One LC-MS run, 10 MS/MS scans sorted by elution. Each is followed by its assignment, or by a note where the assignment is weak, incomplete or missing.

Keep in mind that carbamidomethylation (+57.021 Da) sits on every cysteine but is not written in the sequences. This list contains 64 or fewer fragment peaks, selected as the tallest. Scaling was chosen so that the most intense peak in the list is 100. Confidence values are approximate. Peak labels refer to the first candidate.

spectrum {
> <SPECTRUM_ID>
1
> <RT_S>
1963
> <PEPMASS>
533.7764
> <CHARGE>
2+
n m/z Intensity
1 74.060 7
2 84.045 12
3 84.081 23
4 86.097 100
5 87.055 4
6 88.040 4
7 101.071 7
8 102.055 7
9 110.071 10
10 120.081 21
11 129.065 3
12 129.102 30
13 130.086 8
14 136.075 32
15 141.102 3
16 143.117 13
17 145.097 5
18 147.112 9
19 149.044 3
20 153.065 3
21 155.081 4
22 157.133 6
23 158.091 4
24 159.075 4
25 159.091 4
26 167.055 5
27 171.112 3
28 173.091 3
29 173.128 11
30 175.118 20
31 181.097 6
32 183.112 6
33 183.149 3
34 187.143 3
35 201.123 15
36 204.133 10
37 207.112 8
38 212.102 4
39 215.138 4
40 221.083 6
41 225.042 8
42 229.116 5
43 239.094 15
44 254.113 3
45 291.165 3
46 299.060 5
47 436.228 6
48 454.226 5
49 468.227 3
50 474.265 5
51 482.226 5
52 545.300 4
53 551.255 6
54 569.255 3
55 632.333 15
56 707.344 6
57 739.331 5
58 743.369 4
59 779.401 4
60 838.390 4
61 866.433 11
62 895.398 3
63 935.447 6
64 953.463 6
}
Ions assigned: immonium E-H2O at 84.045, immonium L/I at 86.097, int AG-CO at 101.071, immonium E at 102.055, immonium F at 120.081, int AG at 129.065, int GI-CO at 143.117, y1-NH3 at 158.091, int SA at 159.075, int GI at 171.112, a2 at 173.128, y1 at 175.118, b2-H2O at 183.112, b2 at 201.123, y9-H2O 2+ at 468.227, y4 at 474.265, y5 at 545.300, y6 at 632.333, y7 at 779.401, y8 at 866.433, y9-H2O at 935.447, y9 at 953.463
Peptide call: LSSFSAGIER
Estimated confidence: very likely
Mods: none | Neutral mass: 1065.538 Da

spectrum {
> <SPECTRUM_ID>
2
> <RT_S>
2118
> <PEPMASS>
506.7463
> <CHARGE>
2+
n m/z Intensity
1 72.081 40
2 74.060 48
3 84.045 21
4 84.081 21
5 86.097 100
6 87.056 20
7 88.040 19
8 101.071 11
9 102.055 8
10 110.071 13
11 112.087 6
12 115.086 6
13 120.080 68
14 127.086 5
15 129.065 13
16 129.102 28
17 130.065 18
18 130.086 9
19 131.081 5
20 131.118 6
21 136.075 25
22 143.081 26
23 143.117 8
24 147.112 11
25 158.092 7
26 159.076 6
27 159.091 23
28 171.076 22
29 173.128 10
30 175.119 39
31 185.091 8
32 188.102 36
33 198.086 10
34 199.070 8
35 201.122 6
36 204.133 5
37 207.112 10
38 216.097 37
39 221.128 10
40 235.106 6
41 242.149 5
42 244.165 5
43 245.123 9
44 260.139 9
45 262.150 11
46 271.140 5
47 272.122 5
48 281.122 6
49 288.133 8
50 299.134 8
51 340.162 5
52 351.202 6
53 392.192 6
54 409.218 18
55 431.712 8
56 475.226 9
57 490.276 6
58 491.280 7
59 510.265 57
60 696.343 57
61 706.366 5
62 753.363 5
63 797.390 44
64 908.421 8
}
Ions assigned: none made
Peptide call: no confident match
Neutral mass: 1011.478 Da

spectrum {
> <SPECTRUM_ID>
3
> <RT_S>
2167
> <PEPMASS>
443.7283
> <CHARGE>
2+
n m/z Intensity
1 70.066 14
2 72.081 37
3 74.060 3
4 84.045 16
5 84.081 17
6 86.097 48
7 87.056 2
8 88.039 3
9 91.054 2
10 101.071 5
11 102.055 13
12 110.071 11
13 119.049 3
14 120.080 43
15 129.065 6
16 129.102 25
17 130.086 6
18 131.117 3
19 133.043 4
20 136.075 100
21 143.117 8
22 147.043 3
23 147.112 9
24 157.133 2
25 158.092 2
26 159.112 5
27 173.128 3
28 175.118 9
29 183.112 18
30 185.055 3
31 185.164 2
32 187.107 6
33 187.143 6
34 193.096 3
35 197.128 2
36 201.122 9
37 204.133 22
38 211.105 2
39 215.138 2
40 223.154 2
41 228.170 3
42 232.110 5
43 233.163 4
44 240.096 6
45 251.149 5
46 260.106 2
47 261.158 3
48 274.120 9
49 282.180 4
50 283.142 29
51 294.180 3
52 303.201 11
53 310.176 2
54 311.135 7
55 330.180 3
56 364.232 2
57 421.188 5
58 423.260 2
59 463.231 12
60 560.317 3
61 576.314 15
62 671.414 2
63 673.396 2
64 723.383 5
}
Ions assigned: none made
Peptide call: none found
Neutral mass: 885.442 Da

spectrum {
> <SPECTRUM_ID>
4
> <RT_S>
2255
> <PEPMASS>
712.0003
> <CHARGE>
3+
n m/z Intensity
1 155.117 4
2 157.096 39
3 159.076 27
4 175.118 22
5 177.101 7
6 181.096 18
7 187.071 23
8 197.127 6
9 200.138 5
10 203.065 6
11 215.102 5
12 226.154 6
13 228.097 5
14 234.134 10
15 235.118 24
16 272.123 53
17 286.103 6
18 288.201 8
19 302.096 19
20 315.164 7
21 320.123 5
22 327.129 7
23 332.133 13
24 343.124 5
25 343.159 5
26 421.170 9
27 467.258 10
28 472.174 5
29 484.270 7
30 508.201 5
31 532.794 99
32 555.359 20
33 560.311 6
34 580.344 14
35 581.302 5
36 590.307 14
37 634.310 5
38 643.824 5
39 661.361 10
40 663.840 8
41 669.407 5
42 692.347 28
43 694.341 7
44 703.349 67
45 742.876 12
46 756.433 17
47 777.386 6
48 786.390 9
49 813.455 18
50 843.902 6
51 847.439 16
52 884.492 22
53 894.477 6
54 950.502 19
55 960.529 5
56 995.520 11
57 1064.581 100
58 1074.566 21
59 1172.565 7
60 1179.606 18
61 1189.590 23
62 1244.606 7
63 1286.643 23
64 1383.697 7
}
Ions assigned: none made
Peptide call: no reliable match
Neutral mass: 2132.979 Da

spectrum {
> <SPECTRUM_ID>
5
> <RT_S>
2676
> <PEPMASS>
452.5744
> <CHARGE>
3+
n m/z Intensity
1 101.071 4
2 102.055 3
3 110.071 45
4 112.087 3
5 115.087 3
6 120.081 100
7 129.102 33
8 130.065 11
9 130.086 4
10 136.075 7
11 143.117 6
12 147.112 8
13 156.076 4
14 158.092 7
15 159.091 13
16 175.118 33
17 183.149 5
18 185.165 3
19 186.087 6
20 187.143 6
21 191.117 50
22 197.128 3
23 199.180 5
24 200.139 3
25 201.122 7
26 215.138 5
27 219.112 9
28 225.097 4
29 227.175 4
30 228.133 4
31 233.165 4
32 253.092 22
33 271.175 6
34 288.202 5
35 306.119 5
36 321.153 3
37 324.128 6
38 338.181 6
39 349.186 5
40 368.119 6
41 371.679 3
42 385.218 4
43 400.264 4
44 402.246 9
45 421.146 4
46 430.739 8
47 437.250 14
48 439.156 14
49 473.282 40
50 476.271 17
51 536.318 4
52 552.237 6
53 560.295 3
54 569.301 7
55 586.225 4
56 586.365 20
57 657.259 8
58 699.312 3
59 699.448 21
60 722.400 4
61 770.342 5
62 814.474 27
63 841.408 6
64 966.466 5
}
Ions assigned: none made
Peptide call: no confident match
Neutral mass: 1354.701 Da

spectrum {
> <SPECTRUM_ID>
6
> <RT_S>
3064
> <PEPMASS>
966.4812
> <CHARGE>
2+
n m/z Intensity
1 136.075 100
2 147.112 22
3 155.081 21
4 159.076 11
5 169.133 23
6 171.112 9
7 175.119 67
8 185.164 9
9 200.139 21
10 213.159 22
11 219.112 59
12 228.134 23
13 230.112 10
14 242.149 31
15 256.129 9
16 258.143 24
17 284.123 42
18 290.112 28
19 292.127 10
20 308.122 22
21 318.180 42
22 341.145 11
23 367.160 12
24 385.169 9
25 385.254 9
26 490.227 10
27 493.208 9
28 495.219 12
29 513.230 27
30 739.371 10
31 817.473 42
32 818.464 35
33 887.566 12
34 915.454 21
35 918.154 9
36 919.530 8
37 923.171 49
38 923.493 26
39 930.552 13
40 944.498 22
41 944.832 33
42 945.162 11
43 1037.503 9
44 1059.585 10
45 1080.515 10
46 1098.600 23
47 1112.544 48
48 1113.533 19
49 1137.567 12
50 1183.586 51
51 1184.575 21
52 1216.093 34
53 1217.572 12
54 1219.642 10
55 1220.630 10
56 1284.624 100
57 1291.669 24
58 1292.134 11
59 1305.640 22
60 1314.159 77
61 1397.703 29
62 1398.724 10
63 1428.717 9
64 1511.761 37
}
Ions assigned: immonium Y at 136.075, y1 at 175.119, int TAG at 230.112, b3-H2O at 290.112, b3 at 308.122, y8-H2O at 1037.503, y9 at 1112.544, y10 at 1183.586, y11 at 1284.624, y12 at 1397.703, y13 at 1511.761
Peptide call: GSYLNITAGTMEEVYKR
Estimated confidence: very likely
Mods: none | Neutral mass: 1930.948 Da

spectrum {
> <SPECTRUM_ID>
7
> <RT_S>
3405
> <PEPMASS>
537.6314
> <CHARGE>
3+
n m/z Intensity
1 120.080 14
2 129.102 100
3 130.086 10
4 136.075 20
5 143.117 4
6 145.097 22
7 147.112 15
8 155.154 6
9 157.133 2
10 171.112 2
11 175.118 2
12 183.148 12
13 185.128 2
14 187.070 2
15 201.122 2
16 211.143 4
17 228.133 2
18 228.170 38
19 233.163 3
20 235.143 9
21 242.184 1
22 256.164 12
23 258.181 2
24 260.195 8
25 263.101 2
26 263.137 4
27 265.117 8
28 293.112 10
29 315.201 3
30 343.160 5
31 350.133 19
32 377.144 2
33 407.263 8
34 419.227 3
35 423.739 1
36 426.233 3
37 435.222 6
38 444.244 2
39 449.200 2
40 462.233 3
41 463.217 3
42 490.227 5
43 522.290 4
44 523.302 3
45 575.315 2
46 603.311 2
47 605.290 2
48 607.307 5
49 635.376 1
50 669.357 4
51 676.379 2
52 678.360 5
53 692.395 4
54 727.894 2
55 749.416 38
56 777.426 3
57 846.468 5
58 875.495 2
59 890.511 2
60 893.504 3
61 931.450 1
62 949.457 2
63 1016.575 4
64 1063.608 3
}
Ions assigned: none made
Peptide call: not identified
Neutral mass: 1609.872 Da

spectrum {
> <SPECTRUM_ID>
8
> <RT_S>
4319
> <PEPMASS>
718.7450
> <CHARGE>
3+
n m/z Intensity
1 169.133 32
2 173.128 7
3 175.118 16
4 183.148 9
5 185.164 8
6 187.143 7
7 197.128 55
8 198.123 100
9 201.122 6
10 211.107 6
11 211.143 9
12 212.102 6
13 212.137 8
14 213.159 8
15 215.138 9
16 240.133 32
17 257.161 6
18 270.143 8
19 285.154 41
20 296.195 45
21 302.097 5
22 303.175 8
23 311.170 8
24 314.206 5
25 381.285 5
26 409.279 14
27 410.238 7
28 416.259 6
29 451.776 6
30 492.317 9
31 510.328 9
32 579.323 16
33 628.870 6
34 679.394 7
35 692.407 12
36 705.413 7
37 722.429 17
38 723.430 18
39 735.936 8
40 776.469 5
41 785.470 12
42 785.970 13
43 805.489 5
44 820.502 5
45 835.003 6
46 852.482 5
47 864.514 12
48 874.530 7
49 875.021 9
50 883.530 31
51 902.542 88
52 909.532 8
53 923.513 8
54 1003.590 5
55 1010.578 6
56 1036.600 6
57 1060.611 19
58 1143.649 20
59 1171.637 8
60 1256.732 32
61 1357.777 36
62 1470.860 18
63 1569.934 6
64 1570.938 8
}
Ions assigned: none made
Peptide call: unknown
Neutral mass: 2153.213 Da

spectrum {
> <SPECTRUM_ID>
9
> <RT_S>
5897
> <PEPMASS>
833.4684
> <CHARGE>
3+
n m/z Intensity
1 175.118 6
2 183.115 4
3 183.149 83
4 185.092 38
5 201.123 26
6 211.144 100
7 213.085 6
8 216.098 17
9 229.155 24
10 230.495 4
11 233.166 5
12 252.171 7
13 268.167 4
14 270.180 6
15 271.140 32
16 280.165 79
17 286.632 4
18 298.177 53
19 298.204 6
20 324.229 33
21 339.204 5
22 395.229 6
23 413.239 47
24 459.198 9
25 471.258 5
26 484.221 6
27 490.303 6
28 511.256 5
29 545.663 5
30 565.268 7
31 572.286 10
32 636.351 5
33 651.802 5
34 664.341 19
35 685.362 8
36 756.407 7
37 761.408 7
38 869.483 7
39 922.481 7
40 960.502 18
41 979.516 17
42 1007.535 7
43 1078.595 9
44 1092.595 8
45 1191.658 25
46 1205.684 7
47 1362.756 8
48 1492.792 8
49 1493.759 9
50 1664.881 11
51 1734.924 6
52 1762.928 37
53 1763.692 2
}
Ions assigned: y2-H2O at 211.144, y2 at 229.155, int LGV at 270.180, b3 at 271.140, y3-H2O at 298.177, int PII at 324.229, y4-H2O at 395.229, y4 at 413.239, b5 at 459.198, b6 at 572.286, b8 at 756.407, b9 at 869.483, b14 at 1493.759, b17 at 1762.928
Peptide call: AAQMGILALMVHEQLGVPIIPSLP
Estimated confidence: very likely
Mods: none | Neutral mass: 2497.383 Da

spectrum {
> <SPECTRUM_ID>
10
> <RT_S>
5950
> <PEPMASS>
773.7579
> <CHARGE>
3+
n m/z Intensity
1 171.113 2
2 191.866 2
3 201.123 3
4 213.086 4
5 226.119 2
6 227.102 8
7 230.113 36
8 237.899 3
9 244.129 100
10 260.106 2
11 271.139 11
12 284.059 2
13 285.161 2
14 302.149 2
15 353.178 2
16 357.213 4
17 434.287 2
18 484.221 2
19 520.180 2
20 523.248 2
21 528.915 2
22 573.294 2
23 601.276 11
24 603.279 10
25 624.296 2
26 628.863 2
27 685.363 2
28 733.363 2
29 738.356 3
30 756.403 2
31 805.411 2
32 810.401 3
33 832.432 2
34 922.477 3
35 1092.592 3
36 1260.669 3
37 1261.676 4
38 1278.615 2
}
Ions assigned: int GI at 171.113, int SL at 201.123, y2-H2O at 226.119, y2-NH3 at 227.102, y2 at 244.129, int QM at 260.106, b3 at 271.139, y3 at 357.213, b7 at 685.363, b8 at 756.403, b16 2+ at 832.432
Peptide call: AAQMGILALMVHEQLGVSLLPQ
Estimated confidence: very likely
Mods: none | Neutral mass: 2318.252 Da

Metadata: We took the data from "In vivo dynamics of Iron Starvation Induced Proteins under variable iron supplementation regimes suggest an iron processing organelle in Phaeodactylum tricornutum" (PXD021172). The sample comes from Phaeodactylum tricornutum. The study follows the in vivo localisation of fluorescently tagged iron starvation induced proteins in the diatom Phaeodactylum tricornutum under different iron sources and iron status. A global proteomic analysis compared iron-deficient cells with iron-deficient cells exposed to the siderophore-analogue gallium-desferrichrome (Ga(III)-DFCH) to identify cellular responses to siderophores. Experimental condition: material: cells. The digest was prepared with trypsin. These spectra were measured on Q Exactive Plus.